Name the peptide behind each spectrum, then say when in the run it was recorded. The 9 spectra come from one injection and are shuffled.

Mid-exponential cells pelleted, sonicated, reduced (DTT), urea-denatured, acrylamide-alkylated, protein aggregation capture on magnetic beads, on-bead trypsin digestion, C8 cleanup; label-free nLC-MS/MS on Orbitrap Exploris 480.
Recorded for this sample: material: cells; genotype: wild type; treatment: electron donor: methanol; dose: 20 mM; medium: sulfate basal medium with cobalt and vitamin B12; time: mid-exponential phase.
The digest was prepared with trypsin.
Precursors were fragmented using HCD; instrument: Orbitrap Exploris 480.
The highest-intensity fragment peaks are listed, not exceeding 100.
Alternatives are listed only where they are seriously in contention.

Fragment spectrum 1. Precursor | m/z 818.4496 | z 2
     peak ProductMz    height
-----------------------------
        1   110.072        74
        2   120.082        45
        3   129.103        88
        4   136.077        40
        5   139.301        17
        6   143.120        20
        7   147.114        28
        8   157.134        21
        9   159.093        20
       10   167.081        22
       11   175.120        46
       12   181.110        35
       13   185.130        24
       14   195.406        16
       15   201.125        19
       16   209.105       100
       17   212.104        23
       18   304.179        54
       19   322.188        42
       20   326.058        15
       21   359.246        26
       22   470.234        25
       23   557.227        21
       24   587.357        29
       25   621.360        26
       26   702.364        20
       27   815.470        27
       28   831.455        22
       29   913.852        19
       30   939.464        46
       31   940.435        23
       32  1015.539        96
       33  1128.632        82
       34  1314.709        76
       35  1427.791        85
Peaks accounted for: y1 +R (175.120) | y3 +AL (359.246) | y5 +LD (587.357) | y7 +LD (815.470) | y9 +AE (1015.539) | y10 +L (1128.632) | y11 +W (1314.709) | y12 +L (1427.791) | b2 +HA (209.105) | b3 +L (322.188) | b5 +WL (621.360) | b3-H2O (304.179) | a2 (181.110) | int(AL-CO) (157.134) | int(AL) (185.130) | imm H (110.072) | imm W (159.093)
Proposed peptides: {"HALWLAELDLDALR": "very high"}
RT: 43.7 min

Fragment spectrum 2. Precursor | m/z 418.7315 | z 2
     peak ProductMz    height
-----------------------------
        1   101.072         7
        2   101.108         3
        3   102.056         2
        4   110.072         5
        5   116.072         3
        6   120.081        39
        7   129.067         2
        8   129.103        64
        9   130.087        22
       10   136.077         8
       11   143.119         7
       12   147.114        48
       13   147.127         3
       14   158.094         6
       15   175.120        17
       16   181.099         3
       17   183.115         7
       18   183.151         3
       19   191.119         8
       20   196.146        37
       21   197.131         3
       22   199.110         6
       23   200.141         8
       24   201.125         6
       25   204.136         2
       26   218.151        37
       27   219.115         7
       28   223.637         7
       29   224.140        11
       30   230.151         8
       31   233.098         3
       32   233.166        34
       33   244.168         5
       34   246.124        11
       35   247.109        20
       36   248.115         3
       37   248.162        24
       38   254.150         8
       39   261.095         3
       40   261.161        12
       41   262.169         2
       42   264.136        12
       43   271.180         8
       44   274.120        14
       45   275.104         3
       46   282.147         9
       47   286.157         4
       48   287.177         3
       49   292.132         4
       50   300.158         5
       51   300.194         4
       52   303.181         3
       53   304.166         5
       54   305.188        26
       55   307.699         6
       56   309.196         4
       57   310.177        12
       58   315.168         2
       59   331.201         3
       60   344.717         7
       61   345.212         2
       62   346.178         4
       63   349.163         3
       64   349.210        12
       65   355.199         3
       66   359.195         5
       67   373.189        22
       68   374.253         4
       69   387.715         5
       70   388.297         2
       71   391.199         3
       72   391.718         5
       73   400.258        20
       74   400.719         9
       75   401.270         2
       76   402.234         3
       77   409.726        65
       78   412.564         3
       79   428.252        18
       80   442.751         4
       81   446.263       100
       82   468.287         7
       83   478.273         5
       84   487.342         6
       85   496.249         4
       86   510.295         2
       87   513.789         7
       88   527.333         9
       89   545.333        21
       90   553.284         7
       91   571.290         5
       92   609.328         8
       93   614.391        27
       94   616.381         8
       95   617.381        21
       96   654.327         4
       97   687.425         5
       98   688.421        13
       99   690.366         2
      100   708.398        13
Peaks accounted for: y1 +K (147.114) | y2 +T (248.162) | y3 +T (349.210) | y4 +P (446.263) | y4²⁺ (223.637) | y5 +V (545.333) | y6 +Y (708.398) | b2 +QY (292.132) | b3 +V (391.199) | y1-H2O (129.103) | y1-NH3 (130.087) | y2-H2O (230.151) | y3-H2O (331.201) | y4-H2O (428.252) | b2-H2O (274.120) | b2-NH3 (275.104) | b3-H2O (373.189) | b5-H2O (571.290) | a1 (101.072) | a2 (264.136) | prec-H2O²⁺ (409.726) | int(PTT-H2O) (282.147) | int(PTT) (300.158) | imm K (101.108) | imm Y (136.077)
Proposed peptides: {"QYVPTTK": "very high"}
RT: 11.2 min

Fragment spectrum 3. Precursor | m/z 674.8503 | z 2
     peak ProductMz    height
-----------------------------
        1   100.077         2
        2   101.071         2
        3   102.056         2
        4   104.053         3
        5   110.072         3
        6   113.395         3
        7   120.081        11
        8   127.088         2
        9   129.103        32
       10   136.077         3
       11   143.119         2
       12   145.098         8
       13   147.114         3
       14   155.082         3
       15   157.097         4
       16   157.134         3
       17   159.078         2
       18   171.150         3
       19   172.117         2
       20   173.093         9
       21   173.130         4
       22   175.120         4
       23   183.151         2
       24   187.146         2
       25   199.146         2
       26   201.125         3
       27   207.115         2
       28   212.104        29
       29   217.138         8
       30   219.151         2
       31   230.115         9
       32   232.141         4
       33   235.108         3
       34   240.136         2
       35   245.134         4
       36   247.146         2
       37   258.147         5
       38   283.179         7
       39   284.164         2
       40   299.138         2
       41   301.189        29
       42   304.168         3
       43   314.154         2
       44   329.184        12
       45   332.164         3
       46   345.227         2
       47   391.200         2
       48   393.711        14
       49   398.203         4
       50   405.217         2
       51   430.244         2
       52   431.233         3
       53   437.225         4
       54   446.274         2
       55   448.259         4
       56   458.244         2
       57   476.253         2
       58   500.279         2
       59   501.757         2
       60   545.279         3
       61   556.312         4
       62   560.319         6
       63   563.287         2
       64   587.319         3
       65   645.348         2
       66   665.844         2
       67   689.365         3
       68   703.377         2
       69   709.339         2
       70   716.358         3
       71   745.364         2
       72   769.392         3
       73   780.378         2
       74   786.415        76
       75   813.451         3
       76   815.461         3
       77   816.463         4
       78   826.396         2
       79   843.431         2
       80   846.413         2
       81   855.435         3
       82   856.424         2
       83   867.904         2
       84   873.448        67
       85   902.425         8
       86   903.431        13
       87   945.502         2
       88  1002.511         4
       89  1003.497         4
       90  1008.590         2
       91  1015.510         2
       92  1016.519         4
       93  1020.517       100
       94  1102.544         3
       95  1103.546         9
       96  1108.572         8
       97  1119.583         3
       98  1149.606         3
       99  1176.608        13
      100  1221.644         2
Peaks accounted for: y1 +R (175.120) | y2 +G (232.141) | y3 +L (345.227) | y4 +T (446.274) | y5 +N (560.319) | y6 +E (689.365) | y7 +P (786.415) | y7²⁺ (393.711) | y8 +S (873.448) | y8²⁺ (437.225) | y9 +F (1020.517) | y10 +V (1119.583) | y11 +G (1176.608) | b2 +AT (173.093) | b3 +G (230.115) | b4 +V (329.184) | b5 +F (476.253) | b6 +S (563.287) | b9 +PEN (903.431) | y7-NH3 (769.392) | y8-H2O (855.435) | y8-NH3 (856.424) | y9-H2O (1002.511) | y9-NH3 (1003.497) | y9-H2O²⁺ (501.757) | b2-H2O (155.082) | b3-H2O (212.104) | b5-H2O (458.244) | b6-H2O (545.279) | a2 (145.098) | a4 (301.189) | a5 (448.259) | prec-H2O²⁺ (665.844) | int(GV-CO) (129.103) | int(GV) (157.097) | int(TG) (159.078) | int(FS-CO) (207.115) | int(VF-CO) (219.151) | int(FS) (235.108) | int(TGV-H2O) (240.136) | int(VF) (247.146) | int(TGV) (258.147) | int(GVF) (304.168) | int(FSP-H2O) (314.154) | int(FSP) (332.164) | int(GVFS) (391.200) | int(TGVF) (405.217) | int(VFSP) (431.233) | imm E (102.056) | imm F (120.081)
Proposed peptides: {"ATGVFSPENTLGR": "very high"}
Likely co-fragmented peptide: KIYELFPSGPAK [z=2] - y1 (147.114) | y6 (556.312) | y7 (703.377) | y8 (816.463) | y10 (1108.572)
RT: 26.0 min

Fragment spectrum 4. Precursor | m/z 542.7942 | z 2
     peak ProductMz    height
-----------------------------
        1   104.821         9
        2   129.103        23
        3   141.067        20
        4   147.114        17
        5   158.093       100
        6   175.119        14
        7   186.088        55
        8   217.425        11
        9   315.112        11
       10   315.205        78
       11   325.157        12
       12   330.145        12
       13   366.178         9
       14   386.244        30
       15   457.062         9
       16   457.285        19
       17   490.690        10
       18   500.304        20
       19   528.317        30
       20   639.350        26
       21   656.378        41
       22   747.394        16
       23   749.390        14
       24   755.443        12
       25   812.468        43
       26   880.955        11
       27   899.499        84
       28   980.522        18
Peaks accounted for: y1 +K (147.114) | y3 +PA (315.205) | y4 +A (386.244) | y5 +A (457.285) | y6 +A (528.317) | y7 +Q (656.378) | y8 +V (755.443) | y9 +G (812.468) | y10 +S (899.499) | b2 +NA (186.088) | b4 +SG (330.145) | y1-H2O (129.103) | y7-NH3 (639.350) | a2 (158.093)
Proposed peptides: {"NASGVQAAAPAK": "very high"}
RT: 8.9 min

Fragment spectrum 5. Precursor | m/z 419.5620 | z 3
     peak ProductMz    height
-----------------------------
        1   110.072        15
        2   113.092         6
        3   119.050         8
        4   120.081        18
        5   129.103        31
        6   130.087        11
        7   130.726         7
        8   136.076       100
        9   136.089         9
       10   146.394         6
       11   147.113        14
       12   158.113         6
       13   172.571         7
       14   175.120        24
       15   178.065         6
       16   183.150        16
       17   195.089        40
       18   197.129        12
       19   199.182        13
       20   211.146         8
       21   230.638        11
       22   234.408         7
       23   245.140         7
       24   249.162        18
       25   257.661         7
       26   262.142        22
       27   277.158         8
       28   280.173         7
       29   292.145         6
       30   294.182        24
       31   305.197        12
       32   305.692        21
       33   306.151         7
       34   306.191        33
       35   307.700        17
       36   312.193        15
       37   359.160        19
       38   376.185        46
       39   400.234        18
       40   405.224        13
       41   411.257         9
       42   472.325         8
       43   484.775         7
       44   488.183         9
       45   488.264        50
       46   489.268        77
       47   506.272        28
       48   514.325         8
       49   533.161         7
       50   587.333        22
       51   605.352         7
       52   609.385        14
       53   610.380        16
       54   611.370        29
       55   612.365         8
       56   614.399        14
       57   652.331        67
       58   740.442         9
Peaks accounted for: y1 +K (147.113) | y2 +D (262.142) | y3 +N (376.185) | y4 +L (489.268) | y4²⁺ (245.140) | y5 +Y (652.331) | b2 +GH (195.089) | b3 +P (292.145) | b4 +L (405.224) | b5 +T (506.272) | b6 +V (605.352) | y1-H2O (129.103) | y1-NH3 (130.087) | y3-NH3 (359.160) | b5-H2O (488.264) | b6-H2O (587.333) | int(PL-CO) (183.150) | int(PL) (211.146) | int(YL-CO) (249.162) | int(YL) (277.158) | int(PLT-H2O) (294.182) | int(PLT) (312.193) | imm H (110.072) | imm Y (136.076)
Proposed peptides: {"GHPLTVYLNDK": "very high"}
RT: 20.8 min

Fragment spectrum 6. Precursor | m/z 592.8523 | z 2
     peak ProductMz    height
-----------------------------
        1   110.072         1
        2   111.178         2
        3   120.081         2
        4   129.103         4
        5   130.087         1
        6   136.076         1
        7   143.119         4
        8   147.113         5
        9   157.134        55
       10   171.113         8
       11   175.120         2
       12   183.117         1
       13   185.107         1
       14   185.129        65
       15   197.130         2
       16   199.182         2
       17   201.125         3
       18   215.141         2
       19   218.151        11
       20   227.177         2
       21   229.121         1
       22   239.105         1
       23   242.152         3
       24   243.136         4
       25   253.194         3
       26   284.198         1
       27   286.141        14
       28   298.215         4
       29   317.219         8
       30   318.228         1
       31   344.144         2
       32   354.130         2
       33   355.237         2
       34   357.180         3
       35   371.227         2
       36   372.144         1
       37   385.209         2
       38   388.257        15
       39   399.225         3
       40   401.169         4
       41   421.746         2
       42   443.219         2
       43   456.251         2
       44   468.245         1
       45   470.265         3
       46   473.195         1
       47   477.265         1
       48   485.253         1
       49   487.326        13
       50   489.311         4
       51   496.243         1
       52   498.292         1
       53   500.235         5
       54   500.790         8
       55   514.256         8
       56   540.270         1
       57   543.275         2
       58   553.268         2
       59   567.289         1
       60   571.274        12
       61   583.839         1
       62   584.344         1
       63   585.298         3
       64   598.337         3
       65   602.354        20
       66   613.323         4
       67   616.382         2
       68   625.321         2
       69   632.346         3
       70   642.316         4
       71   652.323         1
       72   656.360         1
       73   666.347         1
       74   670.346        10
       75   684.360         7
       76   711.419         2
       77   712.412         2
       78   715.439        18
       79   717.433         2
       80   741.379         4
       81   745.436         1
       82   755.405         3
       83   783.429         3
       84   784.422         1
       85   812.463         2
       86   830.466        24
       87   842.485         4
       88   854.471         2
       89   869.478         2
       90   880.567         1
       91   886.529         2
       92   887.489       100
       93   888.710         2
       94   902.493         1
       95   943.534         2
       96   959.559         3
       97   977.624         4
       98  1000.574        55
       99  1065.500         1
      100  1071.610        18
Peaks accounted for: y1 +K (147.113) | y2 +A (218.151) | y3 +V (317.219) | y4 +A (388.257) | y5 +V (487.326) | y6 +D (602.354) | y7 +L (715.439) | y8 +D (830.466) | y9 +G (887.489) | y10 +L (1000.574) | y10²⁺ (500.790) | y11 +A (1071.610) | b2 +LA (185.129) | b3 +L (298.215) | b4 +G (355.237) | b5 +D (470.265) | y1-H2O (129.103) | y1-NH3 (130.087) | y2-NH3 (201.125) | y4-NH3 (371.227) | y8-H2O (812.463) | y9-H2O (869.478) | a2 (157.134) | prec-NH3²⁺ (584.344) | int(LG-CO) (143.119) | int(LG) (171.113) | int(DL) (229.121) | int(ALG) (242.152) | int(LGD) (286.141) | int(ALGD) (357.180) | int(DVAV) (385.209) | int(LGDL) (399.225) | int(GDLD) (401.169) | int(DLDV) (443.219)
Proposed peptides: {"LALGDLDVAVAK": "very high"}
RT: 32.5 min

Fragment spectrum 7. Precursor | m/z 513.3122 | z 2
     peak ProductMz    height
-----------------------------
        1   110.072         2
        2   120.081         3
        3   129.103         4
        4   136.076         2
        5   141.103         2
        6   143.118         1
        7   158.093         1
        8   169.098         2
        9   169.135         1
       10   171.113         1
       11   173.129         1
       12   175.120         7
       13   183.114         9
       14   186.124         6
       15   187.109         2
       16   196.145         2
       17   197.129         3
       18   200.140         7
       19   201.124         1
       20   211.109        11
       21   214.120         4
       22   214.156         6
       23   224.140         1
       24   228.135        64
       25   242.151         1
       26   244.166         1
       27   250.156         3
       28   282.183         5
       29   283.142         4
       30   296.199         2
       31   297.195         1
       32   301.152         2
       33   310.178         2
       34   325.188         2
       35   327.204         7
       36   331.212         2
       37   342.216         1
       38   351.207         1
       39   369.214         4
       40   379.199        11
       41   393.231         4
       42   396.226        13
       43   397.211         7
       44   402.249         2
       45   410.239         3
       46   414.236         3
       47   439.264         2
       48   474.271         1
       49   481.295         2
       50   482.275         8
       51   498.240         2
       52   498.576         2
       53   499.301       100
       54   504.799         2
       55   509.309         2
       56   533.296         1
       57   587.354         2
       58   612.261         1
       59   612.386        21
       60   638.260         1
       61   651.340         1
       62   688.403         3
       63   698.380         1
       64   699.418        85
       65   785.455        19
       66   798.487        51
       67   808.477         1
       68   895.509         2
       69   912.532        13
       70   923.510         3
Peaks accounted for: y1 +R (175.120) | y3 +GV (331.212) | y4 +A (402.249) | y5 +P (499.301) | y5²⁺ (250.156) | y6 +I (612.386) | y7 +S (699.418) | y8 +V (798.487) | y9 +N (912.532) | b2 +LN (228.135) | b3 +V (327.204) | b4 +S (414.236) | y1-NH3 (158.093) | y5-NH3 (482.275) | y9-NH3 (895.509) | b2-NH3 (211.109) | b3-NH3 (310.178) | b4-H2O (396.226) | b4-NH3 (397.211) | b5-H2O (509.309) | a2 (200.140) | prec-NH3²⁺ (504.799) | int(PA-CO) (141.103) | int(PA) (169.098) | int(SI-CO) (173.129) | int(SI-H2O) (183.114) | int(NV-CO) (186.124) | int(VS) (187.109) | int(SI) (201.124) | int(NV) (214.120) | int(IPA) (282.183) | int(NVS-H2O) (283.142) | int(NVS) (301.152) | int(PAGV) (325.188) | int(SIPA) (369.214)
Proposed peptides: {"LNVSIPAGVR": "very high"}
RT: 25.9 min

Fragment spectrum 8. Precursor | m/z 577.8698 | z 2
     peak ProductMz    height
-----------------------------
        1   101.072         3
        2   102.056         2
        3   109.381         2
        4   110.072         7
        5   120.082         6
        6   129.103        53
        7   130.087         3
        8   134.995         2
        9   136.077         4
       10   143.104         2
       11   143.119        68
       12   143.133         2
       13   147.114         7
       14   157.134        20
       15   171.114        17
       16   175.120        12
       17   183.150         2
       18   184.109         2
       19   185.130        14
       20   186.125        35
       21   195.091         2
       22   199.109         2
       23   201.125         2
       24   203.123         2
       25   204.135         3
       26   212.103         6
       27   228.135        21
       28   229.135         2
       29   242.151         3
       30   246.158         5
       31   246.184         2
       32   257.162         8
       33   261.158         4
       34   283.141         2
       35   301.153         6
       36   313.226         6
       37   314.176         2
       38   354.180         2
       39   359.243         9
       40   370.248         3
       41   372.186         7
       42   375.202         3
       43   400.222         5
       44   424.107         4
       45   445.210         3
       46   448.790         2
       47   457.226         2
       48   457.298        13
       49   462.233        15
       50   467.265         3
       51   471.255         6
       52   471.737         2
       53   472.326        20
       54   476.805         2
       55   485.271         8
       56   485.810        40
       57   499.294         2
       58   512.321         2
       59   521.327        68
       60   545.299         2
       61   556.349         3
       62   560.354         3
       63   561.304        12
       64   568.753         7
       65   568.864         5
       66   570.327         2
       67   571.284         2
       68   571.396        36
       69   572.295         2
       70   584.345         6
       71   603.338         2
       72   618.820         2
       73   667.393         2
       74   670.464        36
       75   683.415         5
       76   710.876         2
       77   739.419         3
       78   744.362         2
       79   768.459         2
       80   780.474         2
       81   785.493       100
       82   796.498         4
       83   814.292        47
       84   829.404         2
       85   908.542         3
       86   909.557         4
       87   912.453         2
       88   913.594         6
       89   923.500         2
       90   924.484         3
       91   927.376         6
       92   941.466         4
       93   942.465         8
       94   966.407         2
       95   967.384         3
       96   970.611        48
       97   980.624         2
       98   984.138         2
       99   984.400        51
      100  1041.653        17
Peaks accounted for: y1 +R (175.120) | y2 +A (246.158) | y3 +L (359.243) | y4 +L (472.326) | y5 +V (571.396) | y6 +V (670.464) | y7 +D (785.493) | y8 +K (913.594) | y8²⁺ (457.298) | y9 +G (970.611) | y9²⁺ (485.810) | y10 +A (1041.653) | y10²⁺ (521.327) | b2 +IA (185.130) | b3 +G (242.151) | b4 +K (370.248) | b5 +D (485.271) | b6 +V (584.345) | b7 +V (683.415) | b8 +L (796.498) | b10 +LA (980.624) | y7-NH3 (768.459) | y8-NH3²⁺ (448.790) | y9-H2O²⁺ (476.805) | y10-H2O²⁺ (512.321) | b5-H2O (467.265) | a2 (157.134) | a6 (556.349) | prec-H2O²⁺ (568.864) | int(GK) (186.125) | int(AGK) (257.162) | int(GKD) (301.153) | int(GKDV) (400.222)
Proposed peptides: {"IAGKDVVLLAR": "very high"}
RT: 21.4 min

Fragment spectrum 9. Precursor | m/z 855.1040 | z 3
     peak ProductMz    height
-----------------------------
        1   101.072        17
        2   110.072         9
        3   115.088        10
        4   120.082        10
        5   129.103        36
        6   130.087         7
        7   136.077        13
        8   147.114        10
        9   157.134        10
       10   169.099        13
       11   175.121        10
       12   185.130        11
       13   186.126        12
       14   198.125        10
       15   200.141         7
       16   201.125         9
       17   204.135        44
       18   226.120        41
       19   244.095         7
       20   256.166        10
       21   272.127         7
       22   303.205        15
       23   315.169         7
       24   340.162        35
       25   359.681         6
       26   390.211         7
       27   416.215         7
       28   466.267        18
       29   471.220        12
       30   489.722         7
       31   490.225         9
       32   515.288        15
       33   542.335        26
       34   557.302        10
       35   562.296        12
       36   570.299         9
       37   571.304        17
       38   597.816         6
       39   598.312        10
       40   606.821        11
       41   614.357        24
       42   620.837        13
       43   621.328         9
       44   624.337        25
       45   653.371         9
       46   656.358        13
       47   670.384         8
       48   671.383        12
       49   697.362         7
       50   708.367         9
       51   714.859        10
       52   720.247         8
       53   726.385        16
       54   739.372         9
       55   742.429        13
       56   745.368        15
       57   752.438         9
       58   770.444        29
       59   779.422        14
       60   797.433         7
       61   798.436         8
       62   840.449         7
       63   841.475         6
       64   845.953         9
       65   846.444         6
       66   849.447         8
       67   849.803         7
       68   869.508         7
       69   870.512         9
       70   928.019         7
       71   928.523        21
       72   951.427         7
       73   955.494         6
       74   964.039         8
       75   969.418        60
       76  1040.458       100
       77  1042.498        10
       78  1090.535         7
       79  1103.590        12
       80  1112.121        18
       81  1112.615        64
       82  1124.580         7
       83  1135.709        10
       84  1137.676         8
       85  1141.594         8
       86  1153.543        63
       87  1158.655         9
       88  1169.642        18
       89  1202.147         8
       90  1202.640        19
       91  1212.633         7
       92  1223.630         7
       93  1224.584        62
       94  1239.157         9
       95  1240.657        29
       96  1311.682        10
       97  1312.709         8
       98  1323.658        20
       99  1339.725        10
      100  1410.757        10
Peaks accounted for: y1 +K (147.114) | y2 +G (204.135) | y3 +V (303.205) | y4 +Y (466.267) | y6 +GT (624.337) | y7 +D (739.372) | y9 +DD (969.418) | y10 +A (1040.458) | y11 +L (1153.543) | y12 +A (1224.584) | y13 +V (1323.658) | b2 +GK (186.126) | b3 +E (315.169) | b4 +T (416.215) | b5 +V (515.288) | b6 +V (614.357) | b7 +G (671.383) | b8 +V (770.444) | b9 +V (869.508) | b12 +DGA (1112.615) | b13 +Q (1240.657) | b13²⁺ (620.837) | b14 +V (1339.725) | b15 +A (1410.757) | y1-H2O (129.103) | y1-NH3 (130.087) | y9-H2O (951.427) | b2-NH3 (169.099) | b7-H2O (653.371) | b8-H2O (752.438) | b13-NH3 (1223.630) | b15-NH3²⁺ (697.362) | b18-H2O²⁺ (846.444) | prec-NH3³⁺ (849.447) | int(AL-CO) (157.134) | int(AL) (185.130) | int(TV) (201.125) | int(DGA) (244.095) | int(VVG) (256.166) | int(VDG) (272.127) | imm Q (101.072) | imm Y (136.077)
Proposed peptides: {"GKETVVGVVDGAQVALADDDGTYVGK": "very high"}
RT: 32.2 min